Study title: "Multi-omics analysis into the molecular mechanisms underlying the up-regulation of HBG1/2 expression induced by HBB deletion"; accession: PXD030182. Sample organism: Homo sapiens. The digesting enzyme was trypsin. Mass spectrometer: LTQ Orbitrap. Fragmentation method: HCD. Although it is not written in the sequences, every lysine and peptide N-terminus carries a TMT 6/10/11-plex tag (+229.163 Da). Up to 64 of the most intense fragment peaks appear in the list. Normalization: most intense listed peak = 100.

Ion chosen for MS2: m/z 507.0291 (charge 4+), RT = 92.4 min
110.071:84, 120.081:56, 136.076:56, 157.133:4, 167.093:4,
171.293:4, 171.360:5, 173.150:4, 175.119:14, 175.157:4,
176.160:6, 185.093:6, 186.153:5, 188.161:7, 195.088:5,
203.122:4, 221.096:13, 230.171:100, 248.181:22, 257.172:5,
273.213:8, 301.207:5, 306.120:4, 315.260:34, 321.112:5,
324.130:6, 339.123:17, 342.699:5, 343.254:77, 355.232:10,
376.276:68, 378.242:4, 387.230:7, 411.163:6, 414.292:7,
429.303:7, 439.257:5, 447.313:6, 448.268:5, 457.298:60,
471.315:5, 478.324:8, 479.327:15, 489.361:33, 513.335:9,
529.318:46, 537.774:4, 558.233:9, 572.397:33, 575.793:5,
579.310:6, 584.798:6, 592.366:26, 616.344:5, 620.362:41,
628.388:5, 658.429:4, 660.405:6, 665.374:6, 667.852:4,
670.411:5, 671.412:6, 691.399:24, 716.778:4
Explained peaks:
| m/z | ion |
|---|---|
| 376.276 | y1 |
| 489.361 | y2 |
| 387.230 | y4++ |
| 537.774 | y7++ |
| 667.852 | y9++ |
| 343.254 | b1 |
| 457.298 | b2 |
| 620.362 | b3 |
| 691.399 | b4 |
| 572.397 | y3-CH4SO |
| 355.232 | y4-CH4SO++ |
| 315.260 | a1 |
| 429.303 | a2 |
| 592.366 | a3 |
| 167.093 | int. GH-CO |
| 195.088 | int. GH |
| 306.120 | int. EGH-H2O |
| 324.130 | int. EGH |
| 110.071 | immonium H |
| 120.081 | immonium F |
| 136.076 | immonium Y |
| 230.171 | whole tag |
Peptide call: LNYAIFDEGHM[+15.9949]LK
P(correct): 99%
Chemical formula: C87[13C]8H147N19[15N]2O25S | Calculated mass: 2024.0807 Da | Precursor error: +3.3 ppm | Explained intensity: 69% | Bonds covered: 8 of 12 | Source protein: SWI/SNF-related matrix-associated actin-dependent regulator of chromatin subfamily A containing DEAD/H box 1 (SMARCAD1, Q9H4L7) | Position in protein: 622-634 | Species: Homo sapiens | Measured neutral mass: 2024.087 Da | Order not shown by the fragments: I5-F6, D7-G9, H10-M11